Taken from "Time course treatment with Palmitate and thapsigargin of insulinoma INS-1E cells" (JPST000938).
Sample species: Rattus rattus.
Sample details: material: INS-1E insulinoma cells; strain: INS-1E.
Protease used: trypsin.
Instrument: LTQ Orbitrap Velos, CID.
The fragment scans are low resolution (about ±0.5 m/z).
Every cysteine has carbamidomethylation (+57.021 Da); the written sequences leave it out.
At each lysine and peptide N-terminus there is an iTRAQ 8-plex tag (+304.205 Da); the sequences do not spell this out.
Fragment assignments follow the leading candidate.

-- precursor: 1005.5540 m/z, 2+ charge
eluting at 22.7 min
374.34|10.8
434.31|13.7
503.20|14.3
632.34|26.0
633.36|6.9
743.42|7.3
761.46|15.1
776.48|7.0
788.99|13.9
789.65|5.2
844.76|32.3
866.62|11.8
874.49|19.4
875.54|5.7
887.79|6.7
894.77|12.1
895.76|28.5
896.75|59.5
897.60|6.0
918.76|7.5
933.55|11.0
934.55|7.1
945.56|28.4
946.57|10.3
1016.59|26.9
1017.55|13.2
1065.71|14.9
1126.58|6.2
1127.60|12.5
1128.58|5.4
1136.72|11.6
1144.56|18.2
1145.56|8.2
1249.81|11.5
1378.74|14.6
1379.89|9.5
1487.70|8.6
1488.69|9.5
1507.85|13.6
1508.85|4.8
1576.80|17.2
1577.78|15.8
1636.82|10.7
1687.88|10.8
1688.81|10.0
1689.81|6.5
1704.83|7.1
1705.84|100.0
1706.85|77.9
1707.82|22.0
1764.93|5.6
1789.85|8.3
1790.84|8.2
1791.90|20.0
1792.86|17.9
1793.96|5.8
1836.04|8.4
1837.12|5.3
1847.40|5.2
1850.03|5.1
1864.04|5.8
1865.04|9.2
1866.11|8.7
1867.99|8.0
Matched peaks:
374.34,y(3)
434.31,b(1)
503.20,y(4)
632.34,y(5)
633.36,y(5) isotope
743.42,y(6)-H2O
761.46,y(6)
788.99,y(11)++
866.62,b(2)
874.49,y(7)
875.54,y(7) isotope
918.76,b(11)++
945.56,y(8)
946.57,y(8) isotope
1016.59,y(9)
1017.55,y(9) isotope
1065.71,b(4)
1126.58,y(10)-H2O
1127.60,y(10)-NH3
1128.58,y(10)-NH3 isotope
1136.72,b(5)
1144.56,y(10)
1145.56,y(10) isotope
1249.81,b(6)
1378.74,b(7)
1379.89,b(7) isotope
1507.85,b(8)
1508.85,b(8) isotope
1576.80,y(11)
1577.78,y(11) isotope
1636.82,b(9)
1764.93,b(10)
1836.04,b(11)
1837.12,b(11) isotope
First choice: EKQAALEEEQAR 0.99
Calculated mass: 2009.1003 Da
Precursor mass error: -3.4 ppm
Share of listed intensity explained: 45%
Cleavages seen: 11 of 11
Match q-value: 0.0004
Measured neutral mass: 2009.093 Da
Order not shown by the fragments: none